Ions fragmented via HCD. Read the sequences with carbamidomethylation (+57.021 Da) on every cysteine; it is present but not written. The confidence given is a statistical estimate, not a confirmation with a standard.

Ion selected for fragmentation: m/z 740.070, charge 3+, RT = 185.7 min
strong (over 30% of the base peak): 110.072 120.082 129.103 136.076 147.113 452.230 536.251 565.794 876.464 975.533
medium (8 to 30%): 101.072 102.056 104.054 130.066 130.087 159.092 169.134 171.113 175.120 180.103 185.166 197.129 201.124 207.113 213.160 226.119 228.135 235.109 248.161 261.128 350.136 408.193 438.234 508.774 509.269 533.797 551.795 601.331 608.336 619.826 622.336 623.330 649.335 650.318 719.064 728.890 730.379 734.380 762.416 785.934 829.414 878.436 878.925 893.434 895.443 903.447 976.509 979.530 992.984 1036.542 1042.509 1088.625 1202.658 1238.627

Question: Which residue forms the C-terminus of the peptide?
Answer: Lysine, written K.

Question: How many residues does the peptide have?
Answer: The peptide is 20 residues long.

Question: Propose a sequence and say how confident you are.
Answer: IM[+15.9949]THLGPHLNIVNLLGACTK (confident)

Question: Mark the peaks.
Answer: 565.794 is b10^2, 110.072 is immonium H, 536.251 is y5, 129.103 is y1-H2O, 876.464 is y8, 147.113 is y1, 975.533 is y9, 452.230 is b8^2, 649.335 is y6, 622.336 is b11^2, 197.129 is b2-CH4SO, 408.193 is y3, 185.166 is IV-CO internal, 228.135 is LN internal, 261.128 is b2, 130.087 is y1-NH3, 728.890 is b13^2, 1036.542 is b19^2, 1202.658 is y11, 979.530 is y18^2, 248.161 is y2, 762.416 is y7, 213.160 is IV internal, 903.447 is b8, 104.054 is immonium M, 171.113 is LG internal, 1088.625 is y10, 508.774 is b9^2

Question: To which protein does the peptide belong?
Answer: Platelet-derived growth factor receptor alpha (PDGFRA, P16234), residues 647 to 666.

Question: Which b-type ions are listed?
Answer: b2, b8, b9, b10, b11, b13 and b19.

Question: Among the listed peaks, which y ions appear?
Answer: y1, y2, y3, y5, y6, y7, y8, y9, y10, y11 and y18.

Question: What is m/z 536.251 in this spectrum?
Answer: mz=536.251; ion=y5; description=the last 5 residues (GACTK), charge 1+